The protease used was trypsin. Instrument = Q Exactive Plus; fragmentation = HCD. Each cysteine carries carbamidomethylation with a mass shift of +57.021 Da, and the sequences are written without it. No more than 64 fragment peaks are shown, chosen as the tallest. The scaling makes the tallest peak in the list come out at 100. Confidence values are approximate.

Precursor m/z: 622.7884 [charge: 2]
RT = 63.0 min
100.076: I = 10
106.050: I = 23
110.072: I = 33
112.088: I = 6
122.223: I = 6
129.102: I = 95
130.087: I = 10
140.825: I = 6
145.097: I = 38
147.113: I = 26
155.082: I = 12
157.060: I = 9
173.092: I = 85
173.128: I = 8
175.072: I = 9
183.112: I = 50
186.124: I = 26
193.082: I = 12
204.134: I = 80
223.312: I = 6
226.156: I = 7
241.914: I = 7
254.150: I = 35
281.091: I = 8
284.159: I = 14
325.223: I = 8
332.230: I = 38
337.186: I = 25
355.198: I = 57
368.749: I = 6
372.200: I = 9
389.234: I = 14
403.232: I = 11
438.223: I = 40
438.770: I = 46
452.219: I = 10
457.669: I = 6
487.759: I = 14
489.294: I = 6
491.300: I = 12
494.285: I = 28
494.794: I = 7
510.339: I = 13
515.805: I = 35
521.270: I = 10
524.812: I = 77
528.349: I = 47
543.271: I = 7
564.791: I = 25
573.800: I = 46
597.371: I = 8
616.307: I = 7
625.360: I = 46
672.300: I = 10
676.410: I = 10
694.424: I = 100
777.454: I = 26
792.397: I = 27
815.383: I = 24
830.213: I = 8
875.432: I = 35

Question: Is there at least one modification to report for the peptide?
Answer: Reportable modification: yes; phosphorylation on T4 and phosphorylation on S6.

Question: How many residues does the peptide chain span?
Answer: Length: 11 residues.

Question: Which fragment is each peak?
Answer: y1 = 147.113, y2 = 204.134, y3 = 332.230, y5 = 528.349, y7 = 792.397, b2 = 173.092, y1-H2O = 129.102, y1-NH3 = 130.087, y2-H2O = 186.124, y6-H3PO4 = 597.371, y7-H3PO4 = 694.424, y8-H3PO4 = 875.432, y8-H3PO4^2 = 438.223, y9-H3PO4^2 = 487.759, b2-H2O = 155.082, b3-H2O = 254.150, b4-H3PO4 = 355.198, a2 = 145.097, precursor-H3PO4^2 = 573.800, int(VT[Phospho]) = 281.091, int(PVK) = 325.223

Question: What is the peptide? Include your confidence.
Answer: ATVT[Phospho]PS[Phospho]PVKGK (99%)

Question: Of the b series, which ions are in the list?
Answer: b2.

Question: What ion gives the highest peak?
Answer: m/z 694.424 is due to y7-H3PO4, that is, the last 7 residues (PSPVKGK), charge 1+ after loss of phosphoric acid.

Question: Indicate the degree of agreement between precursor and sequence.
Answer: Calculated m/z: 622.7880; error: +0.6 ppm.

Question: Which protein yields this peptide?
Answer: Nuclear ubiquitous casein and cyclin-dependent kinase substrate 1 (NUCKS1, Q9H1E3), residues 176 to 186.